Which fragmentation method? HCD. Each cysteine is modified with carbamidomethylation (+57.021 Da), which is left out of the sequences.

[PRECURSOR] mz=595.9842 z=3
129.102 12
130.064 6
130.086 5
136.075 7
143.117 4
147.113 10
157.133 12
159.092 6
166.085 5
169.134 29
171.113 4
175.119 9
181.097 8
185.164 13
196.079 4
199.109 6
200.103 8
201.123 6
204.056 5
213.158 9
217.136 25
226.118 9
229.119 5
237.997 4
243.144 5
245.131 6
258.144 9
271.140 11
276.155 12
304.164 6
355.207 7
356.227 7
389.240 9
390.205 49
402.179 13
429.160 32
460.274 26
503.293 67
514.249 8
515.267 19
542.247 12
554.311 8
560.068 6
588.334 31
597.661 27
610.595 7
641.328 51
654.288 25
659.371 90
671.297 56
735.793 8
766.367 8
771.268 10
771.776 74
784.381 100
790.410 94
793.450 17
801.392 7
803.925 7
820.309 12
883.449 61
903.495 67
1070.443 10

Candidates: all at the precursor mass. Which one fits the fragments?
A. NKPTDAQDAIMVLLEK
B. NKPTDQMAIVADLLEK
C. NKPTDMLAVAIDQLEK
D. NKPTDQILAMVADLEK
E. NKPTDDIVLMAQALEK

E (NKPTDDIVLMAQALEK). The b and y ion matches total 4 for A, 4 for B, 4 for C, 4 for D and 12 for E.

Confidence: firm
Ion assignments: 129.102 -> y1-H2O | 130.086 -> y1-NH3 | 147.113 -> y1 | 171.113 -> int. PT-CO | 181.097 -> int. PT-H2O | 185.164 -> int. IV-CO | 199.109 -> int. PT | 200.103 -> int. AQ | 201.123 -> int. DI-CO | 213.158 -> int. IV | 217.136 -> int. LM-CO | 226.118 -> b2-NH3 | 229.119 -> int. DI | 243.144 -> b2 | 245.131 -> int. LM | 258.144 -> y2-H2O | 271.140 -> int. AQA | 276.155 -> y2 | 389.240 -> y3 | 402.179 -> int. MAQA | 429.160 -> int. PTDD | 460.274 -> y4 | 542.247 -> int. PTDDI | 588.334 -> y5 | 659.371 -> y6 | 671.297 -> b6 | 766.367 -> b7-H2O | 784.381 -> b7 | 790.410 -> y7 | 883.449 -> b8 | 903.495 -> y8